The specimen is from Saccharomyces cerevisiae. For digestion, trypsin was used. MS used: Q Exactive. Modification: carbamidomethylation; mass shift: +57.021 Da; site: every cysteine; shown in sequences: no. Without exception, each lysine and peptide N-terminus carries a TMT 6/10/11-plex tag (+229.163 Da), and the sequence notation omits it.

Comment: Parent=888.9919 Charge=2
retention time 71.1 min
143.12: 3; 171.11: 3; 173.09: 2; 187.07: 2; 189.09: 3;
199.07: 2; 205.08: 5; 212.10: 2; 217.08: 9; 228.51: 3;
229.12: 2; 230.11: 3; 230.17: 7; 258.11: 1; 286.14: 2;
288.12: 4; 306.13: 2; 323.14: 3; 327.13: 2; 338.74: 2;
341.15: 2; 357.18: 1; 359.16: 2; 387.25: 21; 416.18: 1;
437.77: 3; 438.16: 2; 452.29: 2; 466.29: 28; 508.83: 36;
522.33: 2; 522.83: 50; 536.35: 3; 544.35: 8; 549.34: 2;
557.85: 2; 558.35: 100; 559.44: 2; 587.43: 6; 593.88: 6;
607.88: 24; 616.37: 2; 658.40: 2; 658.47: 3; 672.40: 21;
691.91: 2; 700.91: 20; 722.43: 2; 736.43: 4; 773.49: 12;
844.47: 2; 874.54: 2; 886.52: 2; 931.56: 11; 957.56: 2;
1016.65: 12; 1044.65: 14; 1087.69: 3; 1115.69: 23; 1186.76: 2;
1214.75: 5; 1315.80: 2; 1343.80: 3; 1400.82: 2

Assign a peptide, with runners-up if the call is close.
KADTGIAVEGATDA (prob. 99%)

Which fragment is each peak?
143.12 internal GI-CO; 171.11 internal GI; 173.09 internal AT; 187.07 y(2)-H2O; 189.09 internal DT-CO; 199.07 internal DT-H2O; 205.08 y(2); 212.10 internal GAT-H2O; 217.08 internal DT; 229.12 internal VE; 230.11 internal GAT; 230.17 tag ion; 258.11 internal EGA; 286.14 internal VEG; 288.12 y(3)-H2O; 306.13 y(3); 357.18 internal AVEG; 359.16 y(4)-H2O; 416.18 y(5)-H2O; 549.34 b(7)-H2O²⁺; 558.35 b(7)²⁺; 559.44 a(1); 587.43 b(1); 607.88 b(8)²⁺; 658.47 b(2); 672.40 b(9)²⁺; 691.91 b(10)-H2O²⁺; 700.91 b(10)²⁺; 736.43 b(11)²⁺; 773.49 b(3); 844.47 b(13)²⁺; 874.54 b(4); 931.56 b(5); 1016.65 a(6); 1044.65 b(6); 1087.69 a(7); 1115.69 b(7); 1186.76 a(8); 1214.75 b(8); 1315.80 a(9); 1343.80 b(9); 1400.82 b(10)

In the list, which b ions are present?
b1, b2, b3, b4, b5, b6, b7, b8, b9, b10, b11 and b13.

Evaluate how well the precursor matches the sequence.
The error is +1.2 ppm relative to the theoretical m/z of 888.9908.

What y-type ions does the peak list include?
y2 and y3.

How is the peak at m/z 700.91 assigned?
m/z 700.91 is assigned as b(10)²⁺, that is, the first 10 residues (KADTGIAVEG), charge 2+.